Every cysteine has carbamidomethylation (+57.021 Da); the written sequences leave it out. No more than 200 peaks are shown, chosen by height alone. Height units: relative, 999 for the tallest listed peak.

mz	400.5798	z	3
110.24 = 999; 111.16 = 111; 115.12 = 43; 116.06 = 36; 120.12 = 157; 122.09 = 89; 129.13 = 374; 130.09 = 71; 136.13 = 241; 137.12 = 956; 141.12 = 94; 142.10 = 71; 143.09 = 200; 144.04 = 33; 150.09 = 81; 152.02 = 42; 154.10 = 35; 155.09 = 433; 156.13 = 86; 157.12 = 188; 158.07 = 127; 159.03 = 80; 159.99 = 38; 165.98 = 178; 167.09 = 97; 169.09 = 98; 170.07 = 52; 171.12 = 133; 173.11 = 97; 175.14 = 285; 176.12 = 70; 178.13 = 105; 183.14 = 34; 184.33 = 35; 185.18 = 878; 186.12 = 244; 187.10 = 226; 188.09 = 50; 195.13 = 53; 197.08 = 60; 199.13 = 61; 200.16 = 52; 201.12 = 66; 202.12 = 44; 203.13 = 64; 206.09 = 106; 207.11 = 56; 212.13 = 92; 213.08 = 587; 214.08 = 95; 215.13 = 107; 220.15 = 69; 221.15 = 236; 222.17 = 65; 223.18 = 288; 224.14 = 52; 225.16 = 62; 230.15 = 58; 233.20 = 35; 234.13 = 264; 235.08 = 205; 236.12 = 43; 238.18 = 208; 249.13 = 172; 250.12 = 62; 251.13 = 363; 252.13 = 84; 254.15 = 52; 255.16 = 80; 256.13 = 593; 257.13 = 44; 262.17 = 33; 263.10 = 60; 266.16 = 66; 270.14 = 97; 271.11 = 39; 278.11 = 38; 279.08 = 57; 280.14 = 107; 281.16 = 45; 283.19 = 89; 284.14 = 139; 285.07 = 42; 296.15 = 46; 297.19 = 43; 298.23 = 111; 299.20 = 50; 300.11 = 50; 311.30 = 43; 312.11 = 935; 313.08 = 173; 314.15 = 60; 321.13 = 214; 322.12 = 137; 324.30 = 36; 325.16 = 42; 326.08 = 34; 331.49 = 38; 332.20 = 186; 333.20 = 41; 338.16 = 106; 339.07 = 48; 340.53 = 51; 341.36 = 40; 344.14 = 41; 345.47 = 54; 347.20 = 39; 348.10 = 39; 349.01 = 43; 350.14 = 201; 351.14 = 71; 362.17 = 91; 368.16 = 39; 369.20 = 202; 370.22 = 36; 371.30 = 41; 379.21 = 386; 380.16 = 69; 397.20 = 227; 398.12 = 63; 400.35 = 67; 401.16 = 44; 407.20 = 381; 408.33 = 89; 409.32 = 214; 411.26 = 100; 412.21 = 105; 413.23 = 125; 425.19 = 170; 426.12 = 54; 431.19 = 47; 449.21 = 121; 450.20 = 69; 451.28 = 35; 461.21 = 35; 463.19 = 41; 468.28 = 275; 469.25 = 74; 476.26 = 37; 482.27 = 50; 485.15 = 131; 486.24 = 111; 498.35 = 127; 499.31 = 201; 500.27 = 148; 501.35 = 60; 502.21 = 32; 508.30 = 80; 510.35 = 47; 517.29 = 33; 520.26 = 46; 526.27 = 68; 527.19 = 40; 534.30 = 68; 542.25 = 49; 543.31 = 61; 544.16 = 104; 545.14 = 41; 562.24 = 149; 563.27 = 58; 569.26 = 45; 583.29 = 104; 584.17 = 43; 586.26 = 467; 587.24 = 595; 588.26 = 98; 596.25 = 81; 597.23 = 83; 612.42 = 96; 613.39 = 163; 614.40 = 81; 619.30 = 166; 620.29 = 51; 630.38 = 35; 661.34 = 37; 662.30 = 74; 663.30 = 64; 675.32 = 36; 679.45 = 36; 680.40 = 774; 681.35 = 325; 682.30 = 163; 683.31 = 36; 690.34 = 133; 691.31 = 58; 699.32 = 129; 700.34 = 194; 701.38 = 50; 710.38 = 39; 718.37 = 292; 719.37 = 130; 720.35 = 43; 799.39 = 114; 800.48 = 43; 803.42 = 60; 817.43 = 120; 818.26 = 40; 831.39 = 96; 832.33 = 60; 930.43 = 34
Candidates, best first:
* LGVLHPDVITK(+8)	99%
Modifications: a heavy SILAC label on K11
Precursor mass error: +0.9 ppm
Intensity explained: 28%
Organism: Homo sapiens
Annotated peaks:
| m/z | ion |
|---|---|
| 110.24 | immonium H |
| 137.12 | y1-H2O+ |
| 143.09 | a2+ |
| 155.09 | y1+ |
| 171.12 | b2+ |
| 185.18 | y3++ |
| 256.13 | y2+ |
| 270.14 | b3+ |
| 369.20 | y3+ |
| 370.22 | y3+ 13C |
| 407.20 | b8-H2O++ |
| 409.32 | y7++ |
| 468.28 | y4+ |
| 469.25 | y4+ 13C |
| 520.26 | b5+ |
| 583.29 | y5+ |
| 584.17 | y5+ 13C |
| 680.40 | y6+ |
| 681.35 | y6+ 13C |
| 817.43 | y7+ |
| 818.26 | y7+ 13C |
| 831.39 | b8+ |
| 832.33 | b8+ 13C |
| 930.43 | y8+ |

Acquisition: Sampled organism(s): Homo sapiens. Spectra from Orbitrap Fusion. Low-resolution MS/MS; allow 0.5 m/z on fragment masses.